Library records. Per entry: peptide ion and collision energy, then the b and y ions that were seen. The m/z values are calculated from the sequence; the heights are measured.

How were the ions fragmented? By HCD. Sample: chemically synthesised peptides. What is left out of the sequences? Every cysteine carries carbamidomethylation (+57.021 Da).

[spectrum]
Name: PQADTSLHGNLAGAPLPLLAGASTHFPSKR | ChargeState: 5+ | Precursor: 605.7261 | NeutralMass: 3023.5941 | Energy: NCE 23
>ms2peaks
m=175.1190;h=2 "y1"
m=226.1186;h=4 "b2"
m=297.1557;h=1 "b3"
m=386.2166;h=1 "y6 2+"
m=412.1827;h=1 "b4"
m=424.5667;h=2 "y12 3+"
m=436.7405;h=1 "y7 2+"
m=480.2565;h=2 "y8 2+"
m=487.2987;h=5 "y4"
m=494.6123;h=87 "y14 3+"
m=511.2385;h=2 "b10 2+"
m=515.7751;h=2 "y9 2+"
m=544.2858;h=41 "y10 2+"
m=564.6579;h=11 "y16 3+"
m=567.7805;h=5 "b11 2+"
m=579.8044;h=44 "y11 2+"
m=603.2991;h=5 "b12 2+"
m=631.8098;h=28 "b13 2+"
m=634.3671;h=2 "y5"
m=636.3464;h=39 "y12 2+"
m=667.3284;h=90 "b14 2+"
m=692.8884;h=12 "y13 2+"
m=715.8548;h=8 "b15 2+"
m=741.4148;h=100 "y14 2+"
m=772.3968;h=44 "b16 2+"
m=797.9568;h=3 "y15 2+"
m=846.4832;h=8 "y16 2+"
m=877.4652;h=12 "b18 2+"
m=1333.6495;h=2 "b14"

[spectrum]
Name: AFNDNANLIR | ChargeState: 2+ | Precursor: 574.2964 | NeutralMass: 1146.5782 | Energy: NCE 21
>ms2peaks
m=175.1190;h=34 "y1"
m=219.1128;h=59 "b2"
m=288.2030;h=25 "y2"
m=333.1557;h=14 "b3"
m=401.2871;h=13 "y3"
m=408.2221;h=1 "y7 2+"
m=448.1827;h=13 "b4"
m=465.2436;h=75 "y8 2+"
m=515.3300;h=31 "y4"
m=538.7778;h=31 "y9 2+"
m=562.2256;h=8 "b5"
m=586.3671;h=29 "y5"
m=633.2627;h=6 "b6"
m=700.4100;h=29 "y6"
m=747.3057;h=2 "b7"
m=815.4370;h=37 "y7"
m=860.3897;h=7 "b8"
m=929.4799;h=100 "y8"
m=973.4738;h=6 "b9"
m=1076.5483;h=1 "y9"

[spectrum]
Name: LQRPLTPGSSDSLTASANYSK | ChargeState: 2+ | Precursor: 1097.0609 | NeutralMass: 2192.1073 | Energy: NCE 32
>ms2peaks
m=147.1128;h=28 "y1"
m=234.1448;h=85 "y2"
m=242.1499;h=12 "b2"
m=397.2082;h=91 "y3"
m=398.2510;h=81 "b3"
m=511.2511;h=66 "y4"
m=582.2882;h=47 "y5"
m=608.3879;h=30 "b5"
m=620.3200;h=12 "b12 2+"
m=669.3203;h=67 "y6"
m=676.8621;h=13 "b13 2+"
m=709.4355;h=100 "b6"
m=727.3859;h=21 "b14 2+"
m=740.3574;h=36 "y7"
m=762.9045;h=9 "b15 2+"
m=806.4205;h=14 "b16 2+"
m=841.4050;h=36 "y8"
m=841.9390;h=6 "b17 2+"
m=898.9605;h=12 "b18 2+"
m=950.5418;h=10 "b9"
m=954.4891;h=8 "y9"
m=976.4896;h=13 "y19 2+"
m=980.4922;h=33 "b19 2+"
m=1037.5739;h=9 "b10"
m=1041.5211;h=43 "y10"
m=1152.6007;h=70 "b11"
m=1156.5481;h=6 "y11"
m=1239.6328;h=15 "b12"
m=1352.7168;h=40 "b13"
m=1453.7645;h=29 "b14"
m=1484.6864;h=35 "y15"
m=1524.8016;h=41 "b15"
m=1585.7340;h=8 "y16"
m=1611.8336;h=25 "b16"
m=1682.8708;h=29 "b17"
m=1795.8708;h=9 "y18"
m=1796.9137;h=48 "b18"
m=1959.9771;h=10 "b19"